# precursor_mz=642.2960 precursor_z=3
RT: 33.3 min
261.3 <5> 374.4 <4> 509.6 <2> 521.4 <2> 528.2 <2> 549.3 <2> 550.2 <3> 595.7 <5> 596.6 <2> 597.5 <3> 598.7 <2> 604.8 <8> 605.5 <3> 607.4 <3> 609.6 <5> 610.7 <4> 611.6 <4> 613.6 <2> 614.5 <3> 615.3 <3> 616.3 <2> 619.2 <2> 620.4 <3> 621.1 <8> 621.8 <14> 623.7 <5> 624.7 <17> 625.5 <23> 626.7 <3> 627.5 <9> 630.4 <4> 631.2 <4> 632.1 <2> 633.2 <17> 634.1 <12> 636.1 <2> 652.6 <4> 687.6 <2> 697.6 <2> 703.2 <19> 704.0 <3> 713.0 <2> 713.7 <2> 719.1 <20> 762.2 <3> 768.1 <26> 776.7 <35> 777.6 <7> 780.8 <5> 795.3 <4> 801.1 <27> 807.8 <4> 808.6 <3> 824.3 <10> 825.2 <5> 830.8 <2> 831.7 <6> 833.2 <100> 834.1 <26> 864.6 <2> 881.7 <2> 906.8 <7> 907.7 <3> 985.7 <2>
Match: IM[+15.9949]LFTNEDNPHGNDSAK[+6.0201]
Confidence: 0.99
Bonds covered: 3 of 16 | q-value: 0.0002 | From protein: X-ray repair cross-complementing protein 6 (XRCC6, P12956) | Residues: 166-182 | Taxon: Homo sapiens | Observed mass: 1923.866 Da
Labelled peaks: 833.2 y(15)²⁺, 776.7 y(14)²⁺, 703.2 y(13)²⁺, 824.3 y(15)-H2O²⁺ or y(15)-NH3²⁺, 521.4 b(4)

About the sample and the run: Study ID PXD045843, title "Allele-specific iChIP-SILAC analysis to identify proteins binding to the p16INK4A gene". This sample is of Homo sapiens origin. Proteins were cut into peptides with trypsin. Measured on LTQ Orbitrap Velos (CID). Low-resolution MS/MS; allow 0.5 m/z on fragment masses.